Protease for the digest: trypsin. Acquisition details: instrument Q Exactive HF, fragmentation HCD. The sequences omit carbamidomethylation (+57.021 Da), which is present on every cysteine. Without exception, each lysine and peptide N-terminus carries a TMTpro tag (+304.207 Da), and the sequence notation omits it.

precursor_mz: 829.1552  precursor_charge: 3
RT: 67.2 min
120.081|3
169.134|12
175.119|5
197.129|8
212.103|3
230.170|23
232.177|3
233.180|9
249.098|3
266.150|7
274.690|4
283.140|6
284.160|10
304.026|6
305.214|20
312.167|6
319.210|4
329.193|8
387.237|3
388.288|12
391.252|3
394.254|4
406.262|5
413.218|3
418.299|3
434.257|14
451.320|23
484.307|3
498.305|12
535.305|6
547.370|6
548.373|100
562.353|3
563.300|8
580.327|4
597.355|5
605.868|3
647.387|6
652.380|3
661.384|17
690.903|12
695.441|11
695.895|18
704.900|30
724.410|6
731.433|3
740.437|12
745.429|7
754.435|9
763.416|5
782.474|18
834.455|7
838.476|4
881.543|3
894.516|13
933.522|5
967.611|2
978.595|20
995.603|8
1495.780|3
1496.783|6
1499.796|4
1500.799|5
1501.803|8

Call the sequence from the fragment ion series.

For the precursor at m/z 829.1552 in charge state 3+, the neutral mass is 2484.444 Da.

Start at 19.018 (water plus a proton) and follow the y series from the C-terminus:
y1 451.320: +432.302 = K(+304.21)
y2 548.373: +97.053 = P
y3 695.441: +147.068 = F
y4 782.474: +87.033 = S
y5 881.543: +99.069 = V
y6 978.595: +97.052 = P
The last y ion falls 1506.86 short of MH+, which corresponds to an open gap

Reading from the N-terminal end, the b series starts at a proton (1.007):
b1 434.257: +433.250 = E with the terminal +304.21
b2 563.300: +129.043 = E
b3 995.603: +432.303 = K(+304.21)

Given the precursor mass, the b ion at 995.603 and the y ion at 978.595 break bonds that are 512.26 apart: an open gap

What the steps support is EEK<gap 512.26>PVSFPK; they leave the rest open.

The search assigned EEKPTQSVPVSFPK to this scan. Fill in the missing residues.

Gap 512.26 -> PTQSV (512.259)
Total: 2484.441 Da calculated, 2484.444 Da from the precursor.

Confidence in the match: very strong, 99%
Fragment annotation: 120.08 imm F, 169.13 int. VP-28, 197.13 int. VP, 266.15 int. SVP-18, 274.69 y2^2+, 284.16 int. SVP, 305.21 tag ion, 406.26 a1, 434.26 b1, 451.32 y1, 498.31 b3^2+, 535.31 a2, 548.37 y2, 562.35 int. EK, 563.30 b2, 597.36 b5^2+, 652.38 b6-18^2+, 661.38 b6^2+, 695.44 y3, 695.90 b7-18^2+, 704.90 b7^2+, 745.43 b8-18^2+, 754.44 b8^2+, 782.47 y4, 881.54 y5, 967.61 a3, 978.60 y6, 995.60 b3